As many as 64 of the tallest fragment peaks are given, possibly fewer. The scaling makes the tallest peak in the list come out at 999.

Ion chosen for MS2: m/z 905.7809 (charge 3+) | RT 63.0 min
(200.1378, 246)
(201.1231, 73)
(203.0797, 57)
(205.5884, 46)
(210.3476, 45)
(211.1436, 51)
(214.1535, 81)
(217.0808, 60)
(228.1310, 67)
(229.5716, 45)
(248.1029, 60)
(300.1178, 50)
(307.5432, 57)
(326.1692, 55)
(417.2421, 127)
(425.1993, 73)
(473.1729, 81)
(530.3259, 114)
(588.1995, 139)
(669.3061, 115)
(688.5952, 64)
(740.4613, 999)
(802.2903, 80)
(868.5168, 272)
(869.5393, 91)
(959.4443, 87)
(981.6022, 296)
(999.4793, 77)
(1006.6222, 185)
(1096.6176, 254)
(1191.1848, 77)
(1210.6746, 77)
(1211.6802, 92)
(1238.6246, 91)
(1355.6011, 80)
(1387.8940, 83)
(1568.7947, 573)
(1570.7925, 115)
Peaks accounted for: internal-SI at 201.1231, internal-PL at 211.1436, internal-SE at 217.0808, y_3 at 417.2421, y_4 at 530.3259, y_6 at 740.4613, y_7 at 868.5168, y_8 at 981.6022, y_10 at 1210.6746, y_10 isotope at 1211.6802
Possible sequences:
  [Carbamyl]-Q[Deamidated]IAEGTSISEMWQNDLQPLLIER: 0.45
  [Carbamyl]-QIAEGTSISEMWQ[Deamidated]NDLQPLLIER: 0.40
  another sequence or form: 0.15
Protein match: Glutaminyl-peptide cyclotransferase (QPCT, Q16769) | Protein's organism: Homo sapiens

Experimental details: The sample originates from Homo sapiens. Experimental condition: material: urine; method: MStern blot, Q Exactive, 75 min gradient, DDA. Proteolytic enzyme: trypsin. Fragmentation = HCD.